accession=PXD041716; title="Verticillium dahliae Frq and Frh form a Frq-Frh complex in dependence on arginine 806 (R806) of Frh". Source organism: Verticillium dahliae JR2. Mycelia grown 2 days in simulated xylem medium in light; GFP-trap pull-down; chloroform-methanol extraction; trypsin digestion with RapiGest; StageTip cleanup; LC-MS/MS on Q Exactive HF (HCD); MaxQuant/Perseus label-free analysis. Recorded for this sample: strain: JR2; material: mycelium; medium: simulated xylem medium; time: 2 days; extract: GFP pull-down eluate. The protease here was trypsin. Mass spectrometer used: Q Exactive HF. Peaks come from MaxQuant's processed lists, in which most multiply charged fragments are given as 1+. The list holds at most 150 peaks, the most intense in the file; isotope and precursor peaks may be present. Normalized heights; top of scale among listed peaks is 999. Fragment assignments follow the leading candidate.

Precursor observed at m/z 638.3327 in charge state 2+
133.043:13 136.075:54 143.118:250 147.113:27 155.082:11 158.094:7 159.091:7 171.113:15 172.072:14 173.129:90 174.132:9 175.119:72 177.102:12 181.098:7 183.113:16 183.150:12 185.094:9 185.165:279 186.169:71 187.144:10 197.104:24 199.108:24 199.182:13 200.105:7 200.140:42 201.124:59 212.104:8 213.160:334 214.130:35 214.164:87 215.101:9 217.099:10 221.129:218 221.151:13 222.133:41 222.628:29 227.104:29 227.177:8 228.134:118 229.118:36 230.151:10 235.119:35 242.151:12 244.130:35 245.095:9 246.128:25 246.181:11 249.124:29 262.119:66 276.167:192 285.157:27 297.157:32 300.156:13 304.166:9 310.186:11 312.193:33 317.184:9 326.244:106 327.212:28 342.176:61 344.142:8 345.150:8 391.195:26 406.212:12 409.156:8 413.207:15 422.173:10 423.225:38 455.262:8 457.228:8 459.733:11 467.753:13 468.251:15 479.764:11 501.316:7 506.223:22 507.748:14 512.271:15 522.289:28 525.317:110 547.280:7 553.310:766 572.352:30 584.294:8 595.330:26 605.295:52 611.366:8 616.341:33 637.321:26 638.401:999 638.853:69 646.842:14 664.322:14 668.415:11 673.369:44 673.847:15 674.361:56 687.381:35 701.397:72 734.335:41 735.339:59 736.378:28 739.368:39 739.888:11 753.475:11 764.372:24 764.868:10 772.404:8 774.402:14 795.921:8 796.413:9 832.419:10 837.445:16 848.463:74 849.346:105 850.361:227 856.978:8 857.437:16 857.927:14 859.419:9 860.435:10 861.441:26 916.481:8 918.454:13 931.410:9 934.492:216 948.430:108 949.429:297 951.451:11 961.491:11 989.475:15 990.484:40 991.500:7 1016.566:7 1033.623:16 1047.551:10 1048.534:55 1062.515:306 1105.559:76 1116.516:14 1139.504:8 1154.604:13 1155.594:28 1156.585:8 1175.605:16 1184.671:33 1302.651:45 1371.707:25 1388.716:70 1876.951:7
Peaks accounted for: 147.113 = y(1), 423.225 = y(3), 522.289 = y(4), 736.378 = y(6), 837.445 = y(7), 934.492 = y(8), 467.753 = y(8)^2, 1048.534 = y(9), 1105.559 = y(10), 171.113 = b(1), 228.134 = b(2), 342.176 = b(3), 916.481 = y(8)-H2O, 143.118 = a(1), 200.140 = a(2), 468.251 = y(8)^2 iso1
Leading candidate: [Carbamidomethyl]-LGNPTVDVFEK [0.75]